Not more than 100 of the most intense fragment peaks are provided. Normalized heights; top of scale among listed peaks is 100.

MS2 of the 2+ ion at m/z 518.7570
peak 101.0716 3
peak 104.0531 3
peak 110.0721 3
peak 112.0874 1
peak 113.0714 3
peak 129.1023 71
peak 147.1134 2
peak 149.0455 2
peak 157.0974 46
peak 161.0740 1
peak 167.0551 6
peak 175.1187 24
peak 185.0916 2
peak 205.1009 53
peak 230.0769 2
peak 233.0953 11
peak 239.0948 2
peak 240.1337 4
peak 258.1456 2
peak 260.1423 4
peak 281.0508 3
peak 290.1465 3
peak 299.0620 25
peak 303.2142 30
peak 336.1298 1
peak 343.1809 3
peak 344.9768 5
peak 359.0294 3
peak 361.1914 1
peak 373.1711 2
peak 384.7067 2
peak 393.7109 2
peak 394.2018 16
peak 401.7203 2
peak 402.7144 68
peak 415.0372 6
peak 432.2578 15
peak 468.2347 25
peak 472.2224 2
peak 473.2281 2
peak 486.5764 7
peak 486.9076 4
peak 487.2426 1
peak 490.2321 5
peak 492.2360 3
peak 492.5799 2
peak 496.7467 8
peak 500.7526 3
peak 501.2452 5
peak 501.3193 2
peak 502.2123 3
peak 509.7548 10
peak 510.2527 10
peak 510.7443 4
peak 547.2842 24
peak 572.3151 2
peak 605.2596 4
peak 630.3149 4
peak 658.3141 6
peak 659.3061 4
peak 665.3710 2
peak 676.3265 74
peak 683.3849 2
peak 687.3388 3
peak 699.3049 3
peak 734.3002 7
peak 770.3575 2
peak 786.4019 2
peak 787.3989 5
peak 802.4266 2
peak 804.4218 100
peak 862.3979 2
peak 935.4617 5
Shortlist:
1) TMKEDEKR	confident
Modifications: none
Precursor error: -2.4 ppm
Protein: Apoptosis-inducing factor 1, mitochondrial (AIFM1, O95831)
Measured neutral mass: 1035.499 Da
Peak labels: 175.1187 -> y1 | 303.2142 -> y2 | 432.2578 -> y3 | 547.2842 -> y4 | 676.3265 -> y5 | 804.4218 -> y6 | 402.7144 -> y6^2+ | 935.4617 -> y7 | 468.2347 -> y7^2+ | 233.0953 -> b2 | 361.1914 -> b3 | 490.2321 -> b4 | 605.2596 -> b5 | 734.3002 -> b6 | 862.3979 -> b7 | 658.3141 -> y5-18 | 659.3061 -> y5-17 | 787.3989 -> y6-17 | 393.7109 -> y6-18^2+ | 394.2018 -> y6-17^2+ | 343.1809 -> b3-18 | 472.2224 -> b4-18 | 205.1009 -> a2 | 509.7548 -> p-18^2+ | 240.1337 -> int(KE-18) | 258.1456 -> int(KE) | 260.1423 -> int(MK) | 373.1711 -> int(KED) | 502.2123 -> int(KEDE) | 104.0531 -> imm(M) | 112.0874 -> imm(R-17) | 510.2527 -> p-18^2+ iso1

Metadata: This one is from Homo sapiens. MS/MS fragmentation: HCD.